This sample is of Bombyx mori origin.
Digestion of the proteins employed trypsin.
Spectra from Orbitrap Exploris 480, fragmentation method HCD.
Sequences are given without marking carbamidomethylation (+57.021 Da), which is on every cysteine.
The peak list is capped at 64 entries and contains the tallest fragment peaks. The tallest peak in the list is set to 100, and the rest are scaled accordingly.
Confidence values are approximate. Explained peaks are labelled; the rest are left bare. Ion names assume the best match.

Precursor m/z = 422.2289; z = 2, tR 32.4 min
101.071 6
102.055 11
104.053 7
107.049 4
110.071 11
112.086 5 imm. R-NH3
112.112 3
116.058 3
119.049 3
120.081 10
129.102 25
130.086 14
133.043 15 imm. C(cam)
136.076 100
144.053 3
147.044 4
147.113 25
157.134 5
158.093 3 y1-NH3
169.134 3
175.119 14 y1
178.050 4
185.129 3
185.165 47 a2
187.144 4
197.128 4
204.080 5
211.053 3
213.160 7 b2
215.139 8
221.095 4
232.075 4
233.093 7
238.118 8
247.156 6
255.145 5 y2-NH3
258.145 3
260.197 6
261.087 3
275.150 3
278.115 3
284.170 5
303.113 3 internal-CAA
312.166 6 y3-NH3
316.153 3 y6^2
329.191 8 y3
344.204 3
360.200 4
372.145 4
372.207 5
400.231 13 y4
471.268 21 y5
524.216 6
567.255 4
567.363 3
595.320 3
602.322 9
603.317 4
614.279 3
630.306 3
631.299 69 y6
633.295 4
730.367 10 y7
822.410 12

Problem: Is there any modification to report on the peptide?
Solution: No reportable modification.

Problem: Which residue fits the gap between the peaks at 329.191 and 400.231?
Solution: With a residue mass of 71.037, alanine (A) matches the gap of 71.040.

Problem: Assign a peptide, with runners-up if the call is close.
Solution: LVCAAGPR
Probability correct: 0.99

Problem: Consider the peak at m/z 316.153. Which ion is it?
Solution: The identity of the m/z 316.153 peak is y6^2: the last 6 residues (CAAGPR), charge 2+.

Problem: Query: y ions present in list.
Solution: y1, y3, y4, y5, y6 and y7.